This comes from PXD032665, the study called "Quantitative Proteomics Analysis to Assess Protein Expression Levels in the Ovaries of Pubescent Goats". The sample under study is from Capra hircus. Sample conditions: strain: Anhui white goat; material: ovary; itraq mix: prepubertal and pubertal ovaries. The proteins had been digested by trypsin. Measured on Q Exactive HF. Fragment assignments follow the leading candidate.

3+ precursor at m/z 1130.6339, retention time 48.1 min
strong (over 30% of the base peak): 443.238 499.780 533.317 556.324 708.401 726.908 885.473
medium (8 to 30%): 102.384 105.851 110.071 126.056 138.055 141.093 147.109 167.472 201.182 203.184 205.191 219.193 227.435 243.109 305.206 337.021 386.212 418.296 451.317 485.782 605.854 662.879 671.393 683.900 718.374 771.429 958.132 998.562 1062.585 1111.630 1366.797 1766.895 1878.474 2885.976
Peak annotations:
m/z 451.317: y1 +K[iTRAQ8plex]
m/z 708.401: y3 +PC[Carbamidomethyl]
m/z 1366.797: y6 +PEK[iTRAQ8plex]
m/z 683.900: y6²⁺
m/z 418.296: b1 +[iTRAQ8plex]-I
m/z 533.317: b2 +D
m/z 771.429: b4 +TH
m/z 885.473: b5 +N
m/z 443.238: b5²⁺
m/z 998.562: b6 +I
m/z 499.780: b6²⁺
m/z 1111.630: b7 +I
m/z 556.324: b7²⁺
m/z 605.854: b8²⁺ +V
m/z 662.879: b9²⁺ +N
m/z 726.908: b10²⁺ +Q
m/z 243.109: NQ internal
m/z 110.071: imm H
Plausible peptides:
- [iTRAQ8plex]-IDTHNIIVNQLVFPDPEK[iTRAQ8plex]PC[Carbamidomethyl]K[iTRAQ8plex] [0.99]
PTMs: an iTRAQ 8-plex tag on the N-terminus, an iTRAQ 8-plex tag on K18, carbamidomethylation on C20 and an iTRAQ 8-plex tag on K21 | Chemical formula: C132[13C]21H249N38[15N]3O42S | Error: -4.3 ppm